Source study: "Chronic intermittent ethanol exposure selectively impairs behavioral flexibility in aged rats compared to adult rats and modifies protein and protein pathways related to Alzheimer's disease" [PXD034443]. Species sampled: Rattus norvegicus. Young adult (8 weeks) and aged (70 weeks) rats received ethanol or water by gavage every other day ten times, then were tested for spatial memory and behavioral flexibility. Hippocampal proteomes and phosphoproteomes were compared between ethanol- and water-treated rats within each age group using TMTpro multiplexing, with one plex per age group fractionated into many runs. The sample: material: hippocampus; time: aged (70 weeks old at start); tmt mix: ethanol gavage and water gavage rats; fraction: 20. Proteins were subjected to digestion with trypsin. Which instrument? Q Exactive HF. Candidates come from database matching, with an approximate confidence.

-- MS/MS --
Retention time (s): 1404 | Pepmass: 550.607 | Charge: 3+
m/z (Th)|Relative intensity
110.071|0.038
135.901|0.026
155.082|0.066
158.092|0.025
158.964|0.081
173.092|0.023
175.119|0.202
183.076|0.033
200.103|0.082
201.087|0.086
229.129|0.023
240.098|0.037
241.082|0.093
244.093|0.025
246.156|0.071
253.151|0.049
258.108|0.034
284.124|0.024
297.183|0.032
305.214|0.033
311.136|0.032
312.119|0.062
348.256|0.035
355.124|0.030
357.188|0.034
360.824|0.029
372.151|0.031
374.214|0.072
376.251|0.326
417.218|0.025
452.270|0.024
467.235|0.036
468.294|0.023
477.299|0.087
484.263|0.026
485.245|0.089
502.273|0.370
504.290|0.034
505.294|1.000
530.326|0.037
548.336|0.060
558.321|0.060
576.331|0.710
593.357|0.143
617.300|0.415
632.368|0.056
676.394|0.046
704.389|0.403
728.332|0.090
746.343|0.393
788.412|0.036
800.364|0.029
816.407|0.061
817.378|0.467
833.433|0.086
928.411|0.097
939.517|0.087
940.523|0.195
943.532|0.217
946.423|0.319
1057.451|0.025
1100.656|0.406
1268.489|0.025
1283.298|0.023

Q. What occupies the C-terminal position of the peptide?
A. Arginine [R].

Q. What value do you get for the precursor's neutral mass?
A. The m/z less the proton mass (1.00728), all multiplied by 3, is 1648.799 Da.

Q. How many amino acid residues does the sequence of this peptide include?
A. The peptide has 12 residues.

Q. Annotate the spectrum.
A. 175.12: y1, 246.16: y2, 374.21: y3, 502.27: y4, 617.30: y5, 746.34: y6, 817.38: y7, 946.42: y8, 376.25: b1, 505.29: b2, 576.33: b3, 704.39: b4, 833.43: b5, 158.09: y1-NH3, 229.13: y2-NH3, 357.19: y3-NH3, 484.26: y4-H2O, 485.25: y4-NH3, 728.33: y6-H2O, 928.41: y8-H2O, 1057.45: y9-NH3, 558.32: b3-H2O, 816.41: b5-NH3, 348.26: a1, 477.30: a2, 548.34: a3, 676.39: a4, 173.09: int. EA-CO, 183.08: int. EA-H2O, 200.10: int. AQ, 201.09: int. EA, 240.10: int. QE-H2O, 244.09: int. DQ, 258.11: int. QE, 372.15: int. DQQ, 305.21: whole tag

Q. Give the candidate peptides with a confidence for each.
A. [TMTpro]-AEAQEAEDQQAR, probability 99%

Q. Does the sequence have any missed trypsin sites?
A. No site was missed.

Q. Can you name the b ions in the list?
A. b1, b2, b3, b4 and b5.

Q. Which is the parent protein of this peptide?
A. ProSAAS (Pcsk1n, Q9QXU9), residues 93 to 104.